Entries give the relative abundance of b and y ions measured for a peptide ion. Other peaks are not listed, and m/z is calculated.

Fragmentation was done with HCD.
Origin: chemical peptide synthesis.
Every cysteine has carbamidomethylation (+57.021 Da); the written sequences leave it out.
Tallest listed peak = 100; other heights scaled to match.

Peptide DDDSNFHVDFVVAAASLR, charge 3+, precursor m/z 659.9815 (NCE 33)
175.119 41 y1
231.061 12 b2
288.203 4 y2
346.088 3 b3
375.235 16 y3
446.272 45 y4
517.309 65 y5
588.346 100 y6
596.731 4 b10^2
687.415 66 y7
773.412 19 y14^2
786.483 9 y8
831.290 9 b7
930.359 14 b8
1045.386 24 b9
1048.579 8 y10
1147.647 11 y11
1192.454 47 b10
1291.523 32 b11

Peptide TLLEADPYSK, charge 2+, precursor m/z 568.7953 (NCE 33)
147.113 48 y1
215.139 100 b2
234.145 12 y2
328.223 4 b3
397.208 11 y3
494.261 66 y4
609.288 7 y5
680.325 15 y6
809.368 9 y7
922.452 17 y8

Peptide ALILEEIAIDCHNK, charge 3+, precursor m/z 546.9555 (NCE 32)
147.113 100 y1
185.128 95 b2
261.156 30 y2
298.213 28 b3
337.140 4 y5^2
393.682 22 y6^2
411.297 4 b4
429.200 47 y7^2
550.264 35 y9^2
558.245 20 y4
614.785 6 y10^2
669.382 26 b6
671.327 51 y11^2
673.272 46 y5
727.869 9 y12^2
746.877 11 b13^2
786.356 39 y6
853.503 2 b8
857.393 66 y7
970.477 31 y8
1099.520 12 y9
1228.563 14 y10

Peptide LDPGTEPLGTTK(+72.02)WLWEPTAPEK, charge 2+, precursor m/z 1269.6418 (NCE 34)
147.113 7 y1
276.155 6 y2
373.208 86 y3
383.193 6 b4
444.245 20 y4
613.283 19 b6
642.346 100 y6
771.388 20 y7
957.468 34 y8
1070.552 21 y9
1155.586 11 y20^2
1256.631 25 y10
1456.747 10 y11
1557.795 8 y12
1715.864 13 y14
1926.001 11 y16

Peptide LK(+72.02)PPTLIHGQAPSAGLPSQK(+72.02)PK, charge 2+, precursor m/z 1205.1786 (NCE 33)
147.113 7 y1
244.166 21 y2
314.207 12 b2
756.425 33 y6
844.460 16 y16^2
1048.579 100 y20^2
1181.652 33 y11
1437.770 22 y14
1574.828 15 y15

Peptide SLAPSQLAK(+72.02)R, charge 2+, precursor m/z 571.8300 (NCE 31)
175.119 100 y1
201.123 99 b2
272.160 43 b3
344.211 7 y5^2
369.213 9 b4
375.235 11 y2
436.253 54 y7^2
446.272 24 y3
471.772 14 y8^2
559.356 18 y4
687.415 31 y5
697.388 2 b7
774.447 30 y6
871.500 100 y7
942.537 19 y8
1055.621 2 y9

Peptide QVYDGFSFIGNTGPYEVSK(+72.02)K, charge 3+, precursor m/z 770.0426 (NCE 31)
147.113 89 y1
228.134 36 b2
347.229 10 y2
434.261 44 y3
461.748 74 y7^2
533.329 100 y4
540.782 29 y9^2
563.246 25 b5
662.372 47 y5
682.856 17 y12^2
756.391 12 y13^2
825.435 29 y6
922.488 47 y7
944.415 27 b8
979.509 68 y8
1057.499 13 b9
1080.557 11 y9
1114.520 8 b10
1194.600 17 y10
1228.563 4 b11
1251.622 70 y11
1364.706 7 y12